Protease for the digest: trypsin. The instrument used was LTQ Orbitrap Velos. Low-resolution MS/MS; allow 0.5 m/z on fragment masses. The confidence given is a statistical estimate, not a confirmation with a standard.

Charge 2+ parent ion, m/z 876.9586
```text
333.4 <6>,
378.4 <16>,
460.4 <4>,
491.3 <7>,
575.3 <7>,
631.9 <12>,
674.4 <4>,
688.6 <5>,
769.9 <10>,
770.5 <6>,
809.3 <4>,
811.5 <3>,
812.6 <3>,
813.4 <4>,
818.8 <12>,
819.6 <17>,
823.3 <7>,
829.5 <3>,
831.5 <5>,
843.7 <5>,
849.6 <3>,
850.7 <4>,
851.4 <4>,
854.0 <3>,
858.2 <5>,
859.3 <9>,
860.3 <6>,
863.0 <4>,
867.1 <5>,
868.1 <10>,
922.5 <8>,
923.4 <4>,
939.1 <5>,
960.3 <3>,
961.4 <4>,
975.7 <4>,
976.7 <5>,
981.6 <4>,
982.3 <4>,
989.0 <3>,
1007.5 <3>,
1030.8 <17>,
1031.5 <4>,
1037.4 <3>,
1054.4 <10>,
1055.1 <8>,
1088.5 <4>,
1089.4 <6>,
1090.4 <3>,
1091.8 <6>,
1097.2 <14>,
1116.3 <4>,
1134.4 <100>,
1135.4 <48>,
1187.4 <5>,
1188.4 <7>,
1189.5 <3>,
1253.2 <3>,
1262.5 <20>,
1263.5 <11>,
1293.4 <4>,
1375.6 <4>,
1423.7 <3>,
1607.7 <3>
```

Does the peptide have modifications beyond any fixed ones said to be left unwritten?
Modifications to report: none.

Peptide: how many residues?
It has 15 residues.

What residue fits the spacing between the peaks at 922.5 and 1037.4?
The difference is 114.9, which corresponds to aspartate (D), residue mass 115.0.

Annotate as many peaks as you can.
378.4 → b_3
460.4 → y_4
491.3 → b_4
575.3 → y_5
631.9 → y_11^2
769.9 → y_13^2
809.3 → y_7
813.4 → b_7-H2O
819.6 → y_14^2
831.5 → b_7
868.1 → parent-H2O^2
922.5 → y_8
923.4 → y_8 13C
1031.5 → b_9
1037.4 → y_9
1134.4 → y_10
1135.4 → y_10 13C
1262.5 → y_11
1263.5 → y_11 13C
1375.6 → y_12

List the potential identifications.
DVYIKPDLSFDEALK [firm]

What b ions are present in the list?
b3, b4, b7 and b9.

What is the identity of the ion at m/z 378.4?
Peak m/z 378.4 -> b_3: the first 3 residues (DVY), charge 1+.

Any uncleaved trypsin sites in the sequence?
None present.